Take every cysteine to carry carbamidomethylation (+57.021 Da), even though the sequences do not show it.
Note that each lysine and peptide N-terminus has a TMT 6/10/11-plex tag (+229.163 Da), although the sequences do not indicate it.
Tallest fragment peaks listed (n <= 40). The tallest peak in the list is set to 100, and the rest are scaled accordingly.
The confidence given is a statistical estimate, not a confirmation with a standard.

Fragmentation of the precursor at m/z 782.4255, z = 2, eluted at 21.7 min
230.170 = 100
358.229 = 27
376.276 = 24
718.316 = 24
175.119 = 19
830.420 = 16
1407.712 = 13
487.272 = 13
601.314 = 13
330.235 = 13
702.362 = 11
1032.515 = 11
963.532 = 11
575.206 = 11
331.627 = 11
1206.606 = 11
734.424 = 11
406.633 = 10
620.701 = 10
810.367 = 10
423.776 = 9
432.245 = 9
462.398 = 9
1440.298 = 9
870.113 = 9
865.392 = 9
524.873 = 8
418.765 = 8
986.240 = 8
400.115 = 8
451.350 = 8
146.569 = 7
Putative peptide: QENTQTEQK
P(correct): 0.99
Monoisotopic mass: 1562.8306 Da
Mass error: +3.7 ppm
Intensity explained: 53%
Cleavages seen: 6 of 8
Protein: Kinesin-1 heavy chain (Kif5b, Q61768)
Organism: Mus musculus
Precursor neutral mass: 1562.836 Da
Stretches of unproven order: T6-Q8
Fragment annotation: {"230.170": "intact tag", "358.229": "b(1)", "376.276": "y(1)", "830.420": "b(5)", "487.272": "b(2)", "601.314": "b(3)", "330.235": "a(1)", "702.362": "b(4)", "963.532": "y(6)", "1206.606": "y(8)", "734.424": "y(4)"}

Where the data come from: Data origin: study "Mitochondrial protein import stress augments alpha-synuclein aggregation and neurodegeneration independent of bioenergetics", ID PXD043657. The sample was obtained from Mus musculus. Sample conditions: material: spinal cord, Triton X-100 insoluble fraction; extract: 0.5% Triton X-100 insoluble fraction. Cleaved with trypsin. The peptides were measured on Orbitrap Fusion Lumos.